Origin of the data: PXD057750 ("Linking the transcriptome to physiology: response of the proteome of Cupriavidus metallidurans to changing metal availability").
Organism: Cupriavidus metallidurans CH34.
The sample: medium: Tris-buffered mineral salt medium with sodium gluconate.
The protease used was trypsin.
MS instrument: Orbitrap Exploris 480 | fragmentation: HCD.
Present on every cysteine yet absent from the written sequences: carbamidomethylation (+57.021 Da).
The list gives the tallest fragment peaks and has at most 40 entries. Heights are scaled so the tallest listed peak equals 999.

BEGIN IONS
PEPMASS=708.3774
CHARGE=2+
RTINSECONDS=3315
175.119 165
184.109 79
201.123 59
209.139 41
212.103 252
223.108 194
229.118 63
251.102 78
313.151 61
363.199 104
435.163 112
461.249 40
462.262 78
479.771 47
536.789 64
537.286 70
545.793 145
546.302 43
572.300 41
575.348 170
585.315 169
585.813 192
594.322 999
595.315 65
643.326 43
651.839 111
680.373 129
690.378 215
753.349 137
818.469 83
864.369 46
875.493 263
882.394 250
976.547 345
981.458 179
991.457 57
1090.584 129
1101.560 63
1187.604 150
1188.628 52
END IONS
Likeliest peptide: IDPNTGKDLVSTR
Match confidence: 99%
Other possibilities: none close
PTMs: none | Theoretical neutral mass: 1414.7416 Da | Share of listed intensity explained: 70% | Protein match: Iron-sulfur cluster carrier protein (mrp, Q1LJN6) | Residues: 16-28 | Observed mass: 1414.740 Da | Peptide ends: one end was not made by the enzyme
Annotated peaks: 175.119 y1, 184.109 PN-CO internal, 201.123 a2, 212.103 PN internal, 229.118 b2, 313.151 PNT internal, 363.199 y3, 462.262 y4, 479.771 y9-H2O²⁺, 536.789 y10-H2O²⁺, 537.286 y10-NH3²⁺, 545.793 y10²⁺, 575.348 y5, 585.315 y11-H2O²⁺, 585.813 y11-NH3²⁺, 594.322 y11²⁺, 643.326 y12-NH3²⁺, 651.839 y12²⁺, 690.378 y6, 818.469 y7, 875.493 y8, 976.547 y9, 1090.584 y10